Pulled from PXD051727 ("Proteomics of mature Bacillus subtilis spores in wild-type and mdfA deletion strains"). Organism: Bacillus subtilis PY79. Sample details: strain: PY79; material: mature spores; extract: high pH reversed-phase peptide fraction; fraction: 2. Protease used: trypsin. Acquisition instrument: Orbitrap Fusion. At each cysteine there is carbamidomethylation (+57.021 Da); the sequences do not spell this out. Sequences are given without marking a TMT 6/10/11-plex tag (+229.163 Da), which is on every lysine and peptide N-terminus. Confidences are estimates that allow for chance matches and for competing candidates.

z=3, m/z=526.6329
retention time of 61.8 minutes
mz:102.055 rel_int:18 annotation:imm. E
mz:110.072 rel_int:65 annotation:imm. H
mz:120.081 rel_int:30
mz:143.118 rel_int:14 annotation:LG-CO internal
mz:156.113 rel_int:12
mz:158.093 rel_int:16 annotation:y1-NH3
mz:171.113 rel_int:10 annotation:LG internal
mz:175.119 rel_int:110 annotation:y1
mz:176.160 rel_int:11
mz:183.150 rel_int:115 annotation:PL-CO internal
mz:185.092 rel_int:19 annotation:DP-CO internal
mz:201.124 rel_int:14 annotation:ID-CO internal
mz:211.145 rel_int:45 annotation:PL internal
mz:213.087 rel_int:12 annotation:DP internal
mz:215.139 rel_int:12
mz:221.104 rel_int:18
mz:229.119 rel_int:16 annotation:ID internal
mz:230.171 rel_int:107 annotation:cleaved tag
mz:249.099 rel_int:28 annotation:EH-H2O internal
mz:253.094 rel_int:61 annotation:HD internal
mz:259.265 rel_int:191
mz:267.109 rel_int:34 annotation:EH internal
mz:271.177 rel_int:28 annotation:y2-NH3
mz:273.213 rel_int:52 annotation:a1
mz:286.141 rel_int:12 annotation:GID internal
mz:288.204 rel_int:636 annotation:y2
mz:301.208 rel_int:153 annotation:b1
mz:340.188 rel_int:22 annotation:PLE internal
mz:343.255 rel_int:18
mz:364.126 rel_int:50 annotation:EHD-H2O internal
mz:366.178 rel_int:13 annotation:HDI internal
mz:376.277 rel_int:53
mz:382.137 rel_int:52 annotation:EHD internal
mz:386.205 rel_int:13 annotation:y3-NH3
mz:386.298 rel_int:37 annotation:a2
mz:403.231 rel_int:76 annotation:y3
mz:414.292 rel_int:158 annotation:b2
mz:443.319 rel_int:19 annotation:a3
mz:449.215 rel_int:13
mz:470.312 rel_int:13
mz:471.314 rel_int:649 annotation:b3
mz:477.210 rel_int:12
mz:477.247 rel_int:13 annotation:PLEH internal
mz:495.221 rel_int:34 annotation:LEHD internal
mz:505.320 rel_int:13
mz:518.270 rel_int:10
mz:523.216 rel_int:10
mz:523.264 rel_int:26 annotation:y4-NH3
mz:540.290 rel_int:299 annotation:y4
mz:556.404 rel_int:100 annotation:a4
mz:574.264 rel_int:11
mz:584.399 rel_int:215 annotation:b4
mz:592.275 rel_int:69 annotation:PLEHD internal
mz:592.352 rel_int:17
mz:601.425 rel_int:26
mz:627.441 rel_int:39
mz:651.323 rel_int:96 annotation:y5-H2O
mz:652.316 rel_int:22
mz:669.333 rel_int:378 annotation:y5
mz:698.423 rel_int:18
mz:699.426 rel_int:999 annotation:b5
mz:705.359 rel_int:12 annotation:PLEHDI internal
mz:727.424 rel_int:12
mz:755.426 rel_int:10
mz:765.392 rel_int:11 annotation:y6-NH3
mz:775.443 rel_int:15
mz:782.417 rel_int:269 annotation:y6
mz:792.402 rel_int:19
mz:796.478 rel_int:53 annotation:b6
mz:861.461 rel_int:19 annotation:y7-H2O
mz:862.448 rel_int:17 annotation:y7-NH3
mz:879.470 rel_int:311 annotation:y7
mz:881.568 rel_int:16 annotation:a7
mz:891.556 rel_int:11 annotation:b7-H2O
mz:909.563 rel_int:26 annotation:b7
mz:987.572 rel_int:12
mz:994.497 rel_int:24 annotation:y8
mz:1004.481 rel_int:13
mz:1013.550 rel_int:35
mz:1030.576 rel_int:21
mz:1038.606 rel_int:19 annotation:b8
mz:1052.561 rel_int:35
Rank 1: ALGIDPLEHDIR [99%]
PTMs: only the fixed ones
Monoisotopic mass: 1576.8776 Da
Precursor error: -0.5 ppm
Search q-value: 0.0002
Protein: Glycine--tRNA ligase alpha subunit (glyQ, P54380)
Location: 98-109
Protein's organism: Bacillus subtilis
Observed mass: 1576.877 Da